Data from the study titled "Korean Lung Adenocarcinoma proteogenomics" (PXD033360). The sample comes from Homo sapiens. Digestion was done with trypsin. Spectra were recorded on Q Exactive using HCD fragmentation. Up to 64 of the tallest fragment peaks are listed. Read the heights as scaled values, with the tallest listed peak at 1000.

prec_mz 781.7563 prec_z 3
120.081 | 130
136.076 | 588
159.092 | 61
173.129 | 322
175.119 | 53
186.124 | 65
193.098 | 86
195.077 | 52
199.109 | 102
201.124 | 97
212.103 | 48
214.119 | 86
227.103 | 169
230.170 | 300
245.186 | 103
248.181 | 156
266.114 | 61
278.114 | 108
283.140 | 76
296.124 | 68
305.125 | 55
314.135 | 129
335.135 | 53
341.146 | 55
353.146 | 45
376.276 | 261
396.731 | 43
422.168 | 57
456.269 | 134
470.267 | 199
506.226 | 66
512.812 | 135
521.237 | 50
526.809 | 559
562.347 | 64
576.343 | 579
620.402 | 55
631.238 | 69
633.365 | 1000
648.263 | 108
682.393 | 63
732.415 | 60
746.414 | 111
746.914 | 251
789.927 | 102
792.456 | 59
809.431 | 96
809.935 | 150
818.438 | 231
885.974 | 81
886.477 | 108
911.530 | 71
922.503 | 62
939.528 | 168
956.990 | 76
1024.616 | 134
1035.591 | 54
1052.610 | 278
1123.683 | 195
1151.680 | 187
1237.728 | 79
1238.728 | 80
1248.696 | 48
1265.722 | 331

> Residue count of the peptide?
19 residues long.

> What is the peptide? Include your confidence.
[TMT6plex]-RVYGSFLVNPESGYNVSLL
ID confidence: secure
Alternatives: n/a

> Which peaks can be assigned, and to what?
ion	m/z
imm F	120.08
imm Y	136.08
int. SL-CO	173.13
int. VN-CO	186.12
int. PE-CO	199.11
int. SL	201.12
int. NP	212.10
int. VN	214.12
int. PE	227.10
tag ion	230.17
y2	245.19
int. YN	278.11
int. PES-H2O	296.12
int. PES	314.14
int. GYN	335.14
int. NPE	341.15
b5²⁺	396.73
int. SGYN	422.17
b6²⁺	470.27
b7²⁺	526.81
b8²⁺	576.34
a3	620.40
b9²⁺	633.37
int. PESGYN	648.26
b11²⁺	746.41
b12²⁺	789.93
b5	792.46
b13-H2O²⁺	809.43
b13-H2O²⁺+i	809.94
b13²⁺	818.44
a6	911.53
b6-NH3	922.50
b6	939.53
b15²⁺	956.99
a7	1024.62
b7-NH3	1035.59
b7	1052.61
a8	1123.68
b8	1151.68
a9	1237.73
a9+i	1238.73
b9-NH3	1248.70
b9	1265.72

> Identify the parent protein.
Actin-related protein 2/3 complex subunit 2 (ARPC2, O15144), residues 78 to 96.